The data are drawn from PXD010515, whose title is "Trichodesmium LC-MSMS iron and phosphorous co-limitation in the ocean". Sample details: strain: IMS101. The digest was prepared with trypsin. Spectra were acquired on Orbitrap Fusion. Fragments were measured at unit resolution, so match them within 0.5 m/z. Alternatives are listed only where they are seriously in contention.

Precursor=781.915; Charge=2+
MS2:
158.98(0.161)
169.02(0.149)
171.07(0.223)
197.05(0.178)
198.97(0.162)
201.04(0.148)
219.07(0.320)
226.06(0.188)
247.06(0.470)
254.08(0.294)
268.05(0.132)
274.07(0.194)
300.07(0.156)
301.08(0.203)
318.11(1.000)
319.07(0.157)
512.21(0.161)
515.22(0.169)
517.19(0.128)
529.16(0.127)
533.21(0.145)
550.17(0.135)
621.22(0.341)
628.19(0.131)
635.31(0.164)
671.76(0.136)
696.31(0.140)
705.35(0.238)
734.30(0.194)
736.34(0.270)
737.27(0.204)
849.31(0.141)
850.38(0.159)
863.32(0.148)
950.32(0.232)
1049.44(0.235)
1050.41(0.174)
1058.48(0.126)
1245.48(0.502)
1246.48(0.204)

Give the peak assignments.
219.07 a2, 247.06 b2, 300.07 b3-H2O, 318.11 b3, 533.21 y4-NH3, 550.17 y4, 621.22 y5, 734.30 y6, 863.32 y7, 950.32 y8, 1049.44 y9, 1050.41 y9 iso1, 1245.48 y11, 1246.48 y11 iso1

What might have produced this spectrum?
M[+15.9949]VAPVVSEIAQQFK
Reliability: 0.99

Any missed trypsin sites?
Zero.

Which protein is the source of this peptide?
Thioredoxin (Tery_3311, Q10ZA9), residues 46 to 59.